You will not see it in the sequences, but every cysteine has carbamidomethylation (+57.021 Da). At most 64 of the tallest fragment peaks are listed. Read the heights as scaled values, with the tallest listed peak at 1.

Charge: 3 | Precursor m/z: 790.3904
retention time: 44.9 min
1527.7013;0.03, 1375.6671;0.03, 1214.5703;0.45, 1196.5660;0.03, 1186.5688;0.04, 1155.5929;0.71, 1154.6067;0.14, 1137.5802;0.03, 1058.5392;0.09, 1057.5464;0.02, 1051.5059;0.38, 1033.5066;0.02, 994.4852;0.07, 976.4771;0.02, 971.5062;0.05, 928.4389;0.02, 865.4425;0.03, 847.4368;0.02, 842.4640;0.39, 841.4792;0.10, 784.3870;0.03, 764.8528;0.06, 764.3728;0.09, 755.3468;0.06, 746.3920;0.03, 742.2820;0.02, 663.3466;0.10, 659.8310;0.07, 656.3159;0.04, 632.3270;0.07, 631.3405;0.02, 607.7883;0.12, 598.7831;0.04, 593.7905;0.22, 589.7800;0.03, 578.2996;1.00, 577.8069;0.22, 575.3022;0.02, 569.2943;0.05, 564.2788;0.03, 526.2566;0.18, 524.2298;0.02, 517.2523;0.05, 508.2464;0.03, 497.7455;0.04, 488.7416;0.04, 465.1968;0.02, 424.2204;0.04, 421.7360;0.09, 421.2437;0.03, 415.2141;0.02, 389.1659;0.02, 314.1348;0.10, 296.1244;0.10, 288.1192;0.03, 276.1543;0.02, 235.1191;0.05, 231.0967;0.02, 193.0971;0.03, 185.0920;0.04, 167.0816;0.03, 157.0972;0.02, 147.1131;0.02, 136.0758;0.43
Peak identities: {"578.2996": "y11++", "1155.5929": "y11+", "1214.5703": "b11+", "136.0758": "Imm-Y", "842.4640": "y8+", "1051.5059": "b10+", "526.2566": "b10++", "607.7883": "b11++", "314.1348": "PSE internal", "663.3466": "b6+", "296.1244": "PSE-H2O internal", "1058.5392": "y10+", "421.7360": "y8++", "632.3270": "y6+", "994.4852": "b9+", "659.8310": "y12++", "755.3468": "b14-H2O++", "517.2523": "b10-H2O++", "971.5062": "y9+", "569.2943": "y11-H2O++", "235.1191": "b2+", "598.7831": "b11-H2O++", "488.7416": "b9-H2O++", "424.2204": "b8-H2O++", "497.7455": "b9++", "185.0920": "PS internal", "656.3159": "b12++", "1186.5688": "a11+", "1137.5802": "y11-H2O+", "1375.6671": "y13+", "865.4425": "b8+", "784.3870": "precursor-H2O+++", "564.2788": "b5+", "288.1192": "TEG internal", "1527.7013": "b14+", "1196.5660": "b11-H2O+", "167.0816": "PS-H2O internal", "847.4368": "b8-H2O+", "575.3022": "y5+", "276.1543": "y2+", "147.1131": "y1+", "389.1659": "TTEG internal", "231.0967": "TE internal", "976.4771": "b9-H2O+", "157.0972": "PS-CO internal"}
Plausible peptides:
* PHLSEVTTEGYPSEPLGGLEQ[+0.9840]K | confident
Mods: deamidation on Q21 | Chemical formula: C104H161N25O38 | Monoisotopic mass: 2368.1434 Da | Precursor mass error: +2.5 ppm | Protein's organism: Homo sapiens | Neutral mass: 2368.149 Da

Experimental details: The specimen is from Homo sapiens. Protease used: trypsin. Fragmentation = HCD.